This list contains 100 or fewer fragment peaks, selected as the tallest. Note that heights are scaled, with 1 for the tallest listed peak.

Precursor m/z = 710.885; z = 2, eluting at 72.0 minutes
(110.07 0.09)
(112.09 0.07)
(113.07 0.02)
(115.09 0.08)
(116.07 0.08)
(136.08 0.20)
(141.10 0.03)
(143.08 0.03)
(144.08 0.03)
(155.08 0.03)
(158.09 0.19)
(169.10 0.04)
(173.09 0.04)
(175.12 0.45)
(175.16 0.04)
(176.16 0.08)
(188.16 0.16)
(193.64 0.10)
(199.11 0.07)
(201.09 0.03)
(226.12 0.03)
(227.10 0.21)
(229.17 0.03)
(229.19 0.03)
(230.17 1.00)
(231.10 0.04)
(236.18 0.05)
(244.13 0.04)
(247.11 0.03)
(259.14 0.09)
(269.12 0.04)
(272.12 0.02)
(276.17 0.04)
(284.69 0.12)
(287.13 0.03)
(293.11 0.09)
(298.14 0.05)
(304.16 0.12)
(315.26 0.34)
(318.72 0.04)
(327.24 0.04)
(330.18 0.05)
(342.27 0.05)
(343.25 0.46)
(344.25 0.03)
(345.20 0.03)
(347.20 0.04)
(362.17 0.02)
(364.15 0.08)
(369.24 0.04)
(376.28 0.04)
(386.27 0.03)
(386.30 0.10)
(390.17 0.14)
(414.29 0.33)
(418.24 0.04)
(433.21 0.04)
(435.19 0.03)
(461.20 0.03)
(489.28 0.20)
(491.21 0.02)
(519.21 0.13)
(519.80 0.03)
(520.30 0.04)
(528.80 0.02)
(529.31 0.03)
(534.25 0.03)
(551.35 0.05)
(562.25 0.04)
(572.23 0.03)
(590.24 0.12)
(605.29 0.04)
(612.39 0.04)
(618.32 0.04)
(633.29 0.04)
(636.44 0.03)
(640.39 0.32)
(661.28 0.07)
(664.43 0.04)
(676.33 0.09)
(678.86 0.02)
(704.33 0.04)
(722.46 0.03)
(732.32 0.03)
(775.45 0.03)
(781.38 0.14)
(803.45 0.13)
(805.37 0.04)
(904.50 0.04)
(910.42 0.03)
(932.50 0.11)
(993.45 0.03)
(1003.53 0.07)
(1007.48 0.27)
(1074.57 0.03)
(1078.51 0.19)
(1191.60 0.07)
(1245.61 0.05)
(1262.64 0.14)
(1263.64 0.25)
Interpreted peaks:
  112.09 immonium R-NH3
  115.09 internal AA-CO
  136.08 immonium Y
  141.10 internal AP-CO
  143.08 internal AA
  155.08 internal AT-H2O
  158.09 y1-NH3
  169.10 internal AP
  173.09 internal AT
  175.12 y1
  199.11 internal PE-CO
  201.09 internal EA
  226.12 internal AAT-H2O
  227.10 internal PE
  230.17 intact tag
  244.13 internal AAT
  259.14 y2-NH3
  272.12 internal EAA
  276.17 y2
  293.11 internal EY
  298.14 internal APE
  315.26 a1
  330.18 y3-NH3
  343.25 b1
  347.20 y3
  364.15 internal YEA
  386.30 a2
  390.17 internal PEY
  414.29 b2
  418.24 y4
  435.19 internal YEAA
  461.20 internal APEY
  489.28 y5
  519.21 internal PEYE
  590.24 internal PEYEA
  612.39 a4
  618.32 y6
  640.39 b4
  661.28 internal PEYEAA
  775.45 a5
  781.38 y7
  803.45 b5
  904.50 a6
  910.42 y8
  932.50 b6
  1003.53 b7
  1007.48 y9
  1074.57 b8
  1078.51 y10
Proposed peptide: [+229.1629]-LAPEYEAAATR
Posterior probability: 0.99
Mods: a TMT 6/10/11-plex tag on the N-terminus; Chemical formula: C60[13C]4H102N15[15N]O20; Calculated monoisotopic mass: 1419.7561 Da; Backbone bonds with an ion: 10 of 10; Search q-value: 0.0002; Organism: Homo sapiens; Precursor neutral mass: 1419.755 Da; Residues the ladder does not order: none

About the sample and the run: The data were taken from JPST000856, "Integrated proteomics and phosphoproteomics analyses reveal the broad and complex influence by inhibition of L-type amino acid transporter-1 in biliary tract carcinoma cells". Source species: Homo sapiens. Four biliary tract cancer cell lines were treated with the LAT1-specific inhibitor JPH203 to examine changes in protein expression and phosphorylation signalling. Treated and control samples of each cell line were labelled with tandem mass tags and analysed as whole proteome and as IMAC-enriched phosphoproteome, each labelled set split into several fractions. Sample conditions: strain: KKU-213; material: biliary tract cancer cells; extract: whole proteome. Enzyme used for proteolysis: trypsin. The spectra were recorded on Q Exactive.